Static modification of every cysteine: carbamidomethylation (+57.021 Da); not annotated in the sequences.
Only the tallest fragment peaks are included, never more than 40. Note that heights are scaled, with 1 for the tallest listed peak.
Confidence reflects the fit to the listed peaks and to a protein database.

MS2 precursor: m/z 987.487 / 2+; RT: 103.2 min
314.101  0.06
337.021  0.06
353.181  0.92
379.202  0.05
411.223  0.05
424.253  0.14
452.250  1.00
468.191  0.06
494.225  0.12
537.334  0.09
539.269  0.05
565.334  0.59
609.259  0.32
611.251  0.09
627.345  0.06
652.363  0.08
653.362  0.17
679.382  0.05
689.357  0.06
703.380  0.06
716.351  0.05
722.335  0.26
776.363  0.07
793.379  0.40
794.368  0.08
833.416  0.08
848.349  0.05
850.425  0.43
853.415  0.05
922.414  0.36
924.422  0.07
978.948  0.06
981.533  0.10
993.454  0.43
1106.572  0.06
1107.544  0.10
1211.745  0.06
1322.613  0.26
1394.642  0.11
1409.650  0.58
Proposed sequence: (pyro)-QLQVLSSELAEAIDDTMK
Probability: 99%
Modifications: cyclisation to pyroglutamate on the N-terminus; Formula: C84H140N20O32S; Matched intensity: 79%; Residues the ladder does not order: Q1-Q3, S7-L9, T16-K18
Identified fragments:
  379.202 y3 +TMK
  494.225 y4 +D
  609.259 y5 +D
  722.335 y6 +I
  793.379 y7 +A
  922.414 y8 +E
  993.454 y9 +A
  1322.613 y12 +SEL
  1409.650 y13 +S
  353.181 b3 +(pyro)-QLQ
  452.250 b4 +V
  565.334 b5 +L
  652.363 b6 +S
  981.533 b9 +SEL
  776.363 y7-17
  850.425 b8-18
  424.253 a4

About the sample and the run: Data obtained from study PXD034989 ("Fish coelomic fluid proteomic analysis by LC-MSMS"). The proteins had been digested by trypsin. Run on timsTOF Pro.